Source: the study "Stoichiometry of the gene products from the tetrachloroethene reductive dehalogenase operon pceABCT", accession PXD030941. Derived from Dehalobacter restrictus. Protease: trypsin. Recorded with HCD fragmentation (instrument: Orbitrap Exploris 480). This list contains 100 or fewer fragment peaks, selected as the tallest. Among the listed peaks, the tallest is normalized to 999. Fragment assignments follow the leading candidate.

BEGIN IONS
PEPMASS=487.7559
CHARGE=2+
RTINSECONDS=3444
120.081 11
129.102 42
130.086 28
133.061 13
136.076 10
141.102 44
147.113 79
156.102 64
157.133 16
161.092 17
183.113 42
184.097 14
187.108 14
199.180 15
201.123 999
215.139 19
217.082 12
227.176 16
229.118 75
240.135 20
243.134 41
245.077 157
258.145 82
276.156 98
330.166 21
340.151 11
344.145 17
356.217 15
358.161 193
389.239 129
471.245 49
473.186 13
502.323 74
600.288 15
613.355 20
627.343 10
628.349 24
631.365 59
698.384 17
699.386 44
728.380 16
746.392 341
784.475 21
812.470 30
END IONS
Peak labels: y1 +K = 147.113, y2 +E = 276.156, y3 +L = 389.239, y4 +I = 502.323, y5 +E = 631.365, y6 +D = 746.392, b2 +DI = 229.118, b3 +D = 344.145, b4 +E = 473.186, y1-H2O = 129.102, y1-NH3 = 130.086, y2-H2O = 258.145, y5-H2O = 613.355, y6-H2O = 728.380, a2 = 201.123, int IL-CO = 199.180, int EI-CO = 215.139, int DE-CO = 217.082, int IL = 227.176, int EI = 243.134, int DE = 245.077, int IDE-H2O = 340.151, int EIL = 356.217, int IDE = 358.161, int IDEI = 471.245
Likeliest peptide: DIDEILEK [secure]
PTMs: none
Formula: C42H71N9O17
Calculated monoisotopic mass: 973.4968 Da
Mass error: +0.5 ppm
Share of listed intensity explained: 85%
Cleavages seen: 6 of 7
Precursor neutral mass: 973.497 Da
Residues whose order the peaks leave open: D1-I2